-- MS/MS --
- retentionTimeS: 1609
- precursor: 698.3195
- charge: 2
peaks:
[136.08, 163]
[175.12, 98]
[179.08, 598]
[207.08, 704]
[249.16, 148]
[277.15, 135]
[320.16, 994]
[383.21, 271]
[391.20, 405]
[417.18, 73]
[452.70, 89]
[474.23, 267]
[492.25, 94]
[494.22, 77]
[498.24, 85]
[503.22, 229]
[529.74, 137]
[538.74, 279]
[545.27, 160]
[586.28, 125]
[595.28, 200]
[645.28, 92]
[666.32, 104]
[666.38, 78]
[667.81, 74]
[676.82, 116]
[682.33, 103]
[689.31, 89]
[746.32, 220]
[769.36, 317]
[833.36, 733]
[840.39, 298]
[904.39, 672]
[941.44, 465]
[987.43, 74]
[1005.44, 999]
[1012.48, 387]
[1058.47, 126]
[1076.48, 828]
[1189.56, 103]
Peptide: [+43.0058]-YLATASTM[+15.9949]DHAR
Certainty: 0.90
PTMs: carbamylation on the N-terminus and oxidation on M8
Calculated mass: 1394.6249 Da
Mass error: -0.3 ppm
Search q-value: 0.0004
From protein: Myelin basic protein (MBP, P02686)
Protein's organism: Homo sapiens
Measured neutral mass: 1394.624 Da
Identified fragments: 175.12 is y1 +R; 383.21 is y3 +HA; 498.24 is y4 +D; 645.28 is y5 +M[+15.9949]; 746.32 is y6 +T; 833.36 is y7 +S; 417.18 is y7 2+; 904.39 is y8 +A; 452.70 is y8 2+; 1005.44 is y9 +T; 503.22 is y9 2+; 1076.48 is y10 +A; 538.74 is y10 2+; 1189.56 is y11 +L; 595.28 is y11 2+; 207.08 is b1 +[+43.0058]-Y; 320.16 is b2 +L; 391.20 is b3 +A; 492.25 is b4 +T; 682.33 is y6-CH4SO; 769.36 is y7-CH4SO; 840.39 is y8-CH4SO; 941.44 is y9-CH4SO; 987.43 is y9-H2O; 494.22 is y9-H2O 2+; 1012.48 is y10-CH4SO; 1058.47 is y10-H2O; 529.74 is y10-H2O 2+; 586.28 is y11-H2O 2+; 474.23 is b4-H2O; 545.27 is b5-H2O; 179.08 is a1; 666.32 is p-CH4SO 2+; 689.31 is p-H2O 2+; 136.08 is Y immonium

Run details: Organism of origin: Homo sapiens. The digest was prepared with trypsin. Spectra were acquired by HCD fragmentation; the instrument was Orbitrap Fusion Lumos.